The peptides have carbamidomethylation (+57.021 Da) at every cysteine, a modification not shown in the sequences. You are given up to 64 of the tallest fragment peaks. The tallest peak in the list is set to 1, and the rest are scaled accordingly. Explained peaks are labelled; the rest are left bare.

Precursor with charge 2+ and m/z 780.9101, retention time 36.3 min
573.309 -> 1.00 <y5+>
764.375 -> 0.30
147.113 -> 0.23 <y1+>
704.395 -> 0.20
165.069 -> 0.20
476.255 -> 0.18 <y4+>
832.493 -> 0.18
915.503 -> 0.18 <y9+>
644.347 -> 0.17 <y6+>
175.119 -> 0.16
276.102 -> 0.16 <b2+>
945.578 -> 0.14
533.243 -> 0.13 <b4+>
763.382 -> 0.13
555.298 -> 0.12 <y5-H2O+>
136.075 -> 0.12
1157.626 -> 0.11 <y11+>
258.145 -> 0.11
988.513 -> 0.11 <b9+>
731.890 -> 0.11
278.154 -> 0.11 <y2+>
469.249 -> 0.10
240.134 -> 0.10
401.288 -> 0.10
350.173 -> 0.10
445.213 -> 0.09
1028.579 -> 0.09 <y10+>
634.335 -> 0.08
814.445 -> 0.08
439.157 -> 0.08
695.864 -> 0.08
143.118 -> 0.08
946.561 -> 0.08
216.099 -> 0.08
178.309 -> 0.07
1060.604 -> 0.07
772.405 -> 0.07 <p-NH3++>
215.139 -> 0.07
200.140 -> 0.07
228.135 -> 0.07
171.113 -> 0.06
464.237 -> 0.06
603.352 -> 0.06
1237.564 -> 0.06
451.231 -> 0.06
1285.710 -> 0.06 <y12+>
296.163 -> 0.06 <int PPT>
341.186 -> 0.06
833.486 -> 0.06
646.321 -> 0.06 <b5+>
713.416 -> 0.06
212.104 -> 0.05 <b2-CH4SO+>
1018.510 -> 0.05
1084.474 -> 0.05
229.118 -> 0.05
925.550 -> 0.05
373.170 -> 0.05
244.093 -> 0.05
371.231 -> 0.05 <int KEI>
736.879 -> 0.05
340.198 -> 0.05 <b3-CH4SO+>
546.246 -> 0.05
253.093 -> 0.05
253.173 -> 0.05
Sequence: M[Oxidation]QKEISALAPPTMK (secure, 99%)
PTMs: oxidation on M1 | Molecular formula: C67H117N17O21S2 | Calculated monoisotopic mass: 1559.8051 Da | Mass error: +0.3 ppm | Share of listed intensity explained: 42% | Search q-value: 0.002 | Neutral mass: 1559.806 Da | Stretches of unproven order: M1-Q2, S6-L8, P11-T12

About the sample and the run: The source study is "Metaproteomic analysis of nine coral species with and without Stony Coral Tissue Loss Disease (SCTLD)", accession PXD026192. The peptides result from digestion with trypsin. Spectra were acquired on Orbitrap Fusion Lumos.